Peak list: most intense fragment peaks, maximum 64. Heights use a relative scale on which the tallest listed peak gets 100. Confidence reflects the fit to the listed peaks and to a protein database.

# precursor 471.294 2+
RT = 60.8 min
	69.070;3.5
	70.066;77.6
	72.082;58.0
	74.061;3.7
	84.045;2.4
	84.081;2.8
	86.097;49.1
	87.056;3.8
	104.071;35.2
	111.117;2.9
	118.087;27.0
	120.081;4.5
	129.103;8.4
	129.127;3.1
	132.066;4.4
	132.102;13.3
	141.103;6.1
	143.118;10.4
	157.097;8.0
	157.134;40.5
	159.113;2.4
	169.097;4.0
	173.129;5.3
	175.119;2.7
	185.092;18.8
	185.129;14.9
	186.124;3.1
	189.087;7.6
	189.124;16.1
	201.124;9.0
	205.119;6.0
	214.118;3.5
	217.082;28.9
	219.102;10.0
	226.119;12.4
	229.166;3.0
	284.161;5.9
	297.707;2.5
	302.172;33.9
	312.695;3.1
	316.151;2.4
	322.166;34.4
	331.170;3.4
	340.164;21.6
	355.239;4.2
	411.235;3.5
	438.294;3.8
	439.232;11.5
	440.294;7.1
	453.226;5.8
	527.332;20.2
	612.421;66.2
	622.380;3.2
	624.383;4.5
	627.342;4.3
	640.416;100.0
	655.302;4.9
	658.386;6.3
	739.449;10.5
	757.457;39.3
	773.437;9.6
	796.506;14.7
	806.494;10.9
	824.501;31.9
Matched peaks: 118.087 (y1), 205.119 (y2), 302.172 (y3), 658.386 (y6), 757.457 (y7), 185.129 (b2), 440.294 (b4), 527.332 (b5), 640.416 (b6), 824.501 (b8), 284.161 (y3-H2O), 739.449 (y7-H2O), 806.494 (b8-H2O), 157.134 (a2), 612.421 (a6), 796.506 (a8), 157.097 (int PS-CO), 173.129 (int SL-CO), 185.092 (int PS), 201.124 (int SL), 70.066 (imm P), 72.082 (imm V), 86.097 (imm L/I)
Best match: AIVRSLPSV
Confidence: secure
Modified residues: none | Matched intensity: 67% | Bond coverage: 7 of 8 | Observed mass: 940.573 Da

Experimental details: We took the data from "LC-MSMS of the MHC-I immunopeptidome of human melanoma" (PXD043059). Organism: Homo sapiens. Sample details: extract: MHC class I immunoprecipitated peptides. No protease was added before measurement. MS instrument: orbitrap.